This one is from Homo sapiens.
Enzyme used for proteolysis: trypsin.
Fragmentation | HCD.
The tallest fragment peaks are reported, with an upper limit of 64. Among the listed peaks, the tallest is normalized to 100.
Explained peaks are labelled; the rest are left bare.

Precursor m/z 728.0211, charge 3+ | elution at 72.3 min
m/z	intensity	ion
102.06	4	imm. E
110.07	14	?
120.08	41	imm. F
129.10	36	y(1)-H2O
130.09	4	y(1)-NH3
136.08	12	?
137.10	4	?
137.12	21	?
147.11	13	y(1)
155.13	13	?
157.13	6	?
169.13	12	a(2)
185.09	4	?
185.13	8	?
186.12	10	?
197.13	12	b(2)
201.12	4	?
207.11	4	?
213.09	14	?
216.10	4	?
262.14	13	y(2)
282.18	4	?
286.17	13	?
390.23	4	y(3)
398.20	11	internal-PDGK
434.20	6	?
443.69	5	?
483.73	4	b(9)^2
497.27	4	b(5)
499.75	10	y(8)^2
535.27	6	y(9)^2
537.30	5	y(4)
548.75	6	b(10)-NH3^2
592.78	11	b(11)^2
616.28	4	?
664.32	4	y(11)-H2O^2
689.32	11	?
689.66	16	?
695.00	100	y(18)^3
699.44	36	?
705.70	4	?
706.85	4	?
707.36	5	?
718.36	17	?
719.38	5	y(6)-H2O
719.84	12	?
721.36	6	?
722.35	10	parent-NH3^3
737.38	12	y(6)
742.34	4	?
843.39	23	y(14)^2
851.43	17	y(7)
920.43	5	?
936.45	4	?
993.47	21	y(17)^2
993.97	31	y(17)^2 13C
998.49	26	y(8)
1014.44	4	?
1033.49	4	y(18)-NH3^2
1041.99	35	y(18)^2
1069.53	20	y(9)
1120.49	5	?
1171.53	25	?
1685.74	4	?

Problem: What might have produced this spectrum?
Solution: VPDGKPENEFAFNAEFKDK
Est. probability: 99%
Not ruled out: none